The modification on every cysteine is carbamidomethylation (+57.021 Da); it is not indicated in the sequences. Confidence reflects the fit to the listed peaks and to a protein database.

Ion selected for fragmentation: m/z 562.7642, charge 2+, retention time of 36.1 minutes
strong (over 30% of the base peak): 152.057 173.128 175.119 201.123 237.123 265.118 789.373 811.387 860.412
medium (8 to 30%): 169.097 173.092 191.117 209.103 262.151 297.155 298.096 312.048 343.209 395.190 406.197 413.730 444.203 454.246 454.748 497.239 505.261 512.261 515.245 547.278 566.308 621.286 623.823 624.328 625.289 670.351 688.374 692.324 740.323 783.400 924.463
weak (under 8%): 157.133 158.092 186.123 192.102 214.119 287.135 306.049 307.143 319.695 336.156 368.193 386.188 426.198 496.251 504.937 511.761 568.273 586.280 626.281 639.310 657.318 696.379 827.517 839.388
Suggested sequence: TYAPATEESR (near certain)
Modified residues: none; Precursor mass error: -0.6 ppm; Explained intensity: 37%; Residues the ladder does not order: T1-Y2, T6-E8
Explained peaks:
175.119 → y1 +R
262.151 → y2 +S
621.286 → y5 +TEE
692.324 → y6 +A
789.373 → y7 +P
395.190 → y7^2+
860.412 → y8 +A
265.118 → b2 +TY
336.156 → b3 +A
158.092 → y1-NH3
386.188 → y7-H2O^2+
237.123 → a2

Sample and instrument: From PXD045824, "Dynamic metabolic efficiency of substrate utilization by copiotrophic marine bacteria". Species in the dataset: Alteromonas macleodii and Ruegeria pomeroyi DSS-3. Conditions of this sample: strain: DSS-3; material: cells; medium: glucose + acetate. Proteins were digested with trypsin. Spectrometer: Orbitrap Fusion.